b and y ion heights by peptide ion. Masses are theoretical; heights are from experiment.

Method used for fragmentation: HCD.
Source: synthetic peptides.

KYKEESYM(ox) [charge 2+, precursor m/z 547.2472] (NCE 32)
(166.053,100) y1|(292.166,11) b2|(329.117,22) y2|(416.149,6) y3|(420.261,6) b3|(464.724,4) b7++|(545.191,2) y4|(549.303,4) b4|(674.234,2) y5|(678.346,9) b5|
(765.378,12) b6|(802.329,17) y6|(928.441,29) b7|(965.392,24) y7

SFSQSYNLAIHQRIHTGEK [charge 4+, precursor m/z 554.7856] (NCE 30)
(147.113,13) y1|(235.108,34) b2|(322.140,4) b3|(406.895,3) y10+++|(434.225,6) y4|(484.767,5) y8++|(537.230,5) b5|(553.297,22) y9++|(560.637,5) y14+++|(589.648,15) y15+++|
(609.839,25) y10++|(645.357,49) y11++|(661.345,16) y17+++|(701.899,26) y12++|(758.921,42) y13++|(840.469,31) y7|(883.968,100) y15++|(1105.586,4) y9

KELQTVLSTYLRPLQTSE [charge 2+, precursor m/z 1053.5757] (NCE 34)
(148.060,5) y1|(235.092,5) y2|(258.145,28) b2|(336.140,4) y3|(371.229,49) b3|(464.199,3) y4|(499.287,21) b4|(577.283,2) y5|(582.319,23) b10++|(600.335,17) b5|
(604.320,3) y10++|(674.336,34) y6|(699.404,40) b6|(716.912,4) b12++|(812.488,22) b7|(821.980,3) b14++|(830.437,36) y7|(886.009,7) b15++|(899.520,6) b8|(936.533,5) b16++|
(943.521,29) y8|(980.049,4) b17++|(1000.567,3) b9|(1106.584,36) y9|(1163.631,5) b10|(1207.632,42) y10|(1294.664,100) y11|(1407.748,85) y12|(1432.816,8) b12|(1506.816,20) y13|
(1607.864,9) y14

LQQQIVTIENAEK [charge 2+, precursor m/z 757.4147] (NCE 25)
(147.113,4) y1|(242.150,66) b2|(276.155,5) y2|(347.193,4) y3|(370.208,34) b3|(452.243,8) y8++|(461.235,12) y4|(498.267,26) b4|(590.278,30) y5|(611.351,31) b5|
(636.843,33) y11++|(700.873,9) y12++|(703.362,21) y6|(710.420,14) b6|(804.410,77) y7|(811.467,4) b7|(903.478,100) y8|(924.551,3) b8|(1016.562,50) y9|(1053.594,1) b9|
(1144.621,41) y10|(1238.674,2) b11|(1272.679,58) y11

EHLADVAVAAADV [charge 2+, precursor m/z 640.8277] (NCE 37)
(118.086,12) y1|(233.113,35) y2|(267.109,18) b2|(304.150,5) y3|(333.166,1) b6++|(368.685,14) b7++|(375.187,2) y4|(380.193,17) b3|(418.219,21) b8++|(446.225,1) y5|
(451.230,7) b4|(453.738,7) b9++|(566.257,17) b5|(665.325,32) b6|(736.362,100) b7|(835.431,35) b8|(906.468,14) b9|(977.505,3) b10

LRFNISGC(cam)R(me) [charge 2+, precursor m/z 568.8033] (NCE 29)
(189.135,39) y1|(270.192,20) b2|(406.187,5) y3|(493.219,39) y4|(512.261,15) y8++|(606.303,18) y5|(644.388,14) b5|(720.346,34) y6|(731.420,7) b6|(788.441,19) b7|
(867.414,100) y7|(948.472,41) b8